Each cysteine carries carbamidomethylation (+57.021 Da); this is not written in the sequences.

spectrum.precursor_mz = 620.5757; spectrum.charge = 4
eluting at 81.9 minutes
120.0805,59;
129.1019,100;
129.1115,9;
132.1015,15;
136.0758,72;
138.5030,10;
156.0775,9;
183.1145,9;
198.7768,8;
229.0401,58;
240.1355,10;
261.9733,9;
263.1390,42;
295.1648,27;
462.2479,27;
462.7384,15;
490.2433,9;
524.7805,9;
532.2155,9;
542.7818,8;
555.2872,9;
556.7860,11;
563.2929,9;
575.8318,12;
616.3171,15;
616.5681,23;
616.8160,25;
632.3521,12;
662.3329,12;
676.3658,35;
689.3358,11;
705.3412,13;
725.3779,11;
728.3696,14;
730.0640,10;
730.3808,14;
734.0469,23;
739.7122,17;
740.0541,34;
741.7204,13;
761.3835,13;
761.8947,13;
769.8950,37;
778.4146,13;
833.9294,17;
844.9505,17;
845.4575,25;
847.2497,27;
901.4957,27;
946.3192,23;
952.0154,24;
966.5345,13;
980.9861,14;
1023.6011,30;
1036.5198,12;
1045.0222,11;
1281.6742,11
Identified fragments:
immonium F: 120.08
immonium Y: 136.08
b2-H2O: 240.14
y2: 263.14
y8-H2O(2+): 462.25
y8-NH3(2+): 462.74
y5: 563.29
precursor-NH3(4+): 616.32
precursor-NH3(4+) M+1: 616.57
precursor-NH3(4+) M+2: 616.82
y6: 676.37
b19(3+): 739.71
b13-NH3(2+): 761.38
b13(2+): 769.90
b14(2+): 833.93
y14(2+): 844.95
y14(2+) M+1: 845.46
y15(2+): 901.50
y16(2+): 952.02
First choice: KEGDFTLSLRLYDQHIRGSPF (0.90)
Modified residues: none | Chemical formula: C112H171N31O33 | Calculated mass: 2478.2656 Da | Explained intensity: 44% | Backbone bonds with an ion: 8 of 20 | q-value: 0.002 | Protein: Tripartite motif-containing protein 2 (TRIM2, Q9C040) | Protein positions: 397-417 | Order not fixed by the main ion series: K1-F5, S8-D13, R17-S19, P20-F21

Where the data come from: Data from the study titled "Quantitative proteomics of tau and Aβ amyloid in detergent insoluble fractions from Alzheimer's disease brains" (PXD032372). The sample was sourced from Homo sapiens. Experimental condition: material: frontal cortex; clinical group: Alzheimer's disease. Protease used: Lys-N. The instrument in this experiment was Orbitrap Eclipse; ions were fragmented by HCD.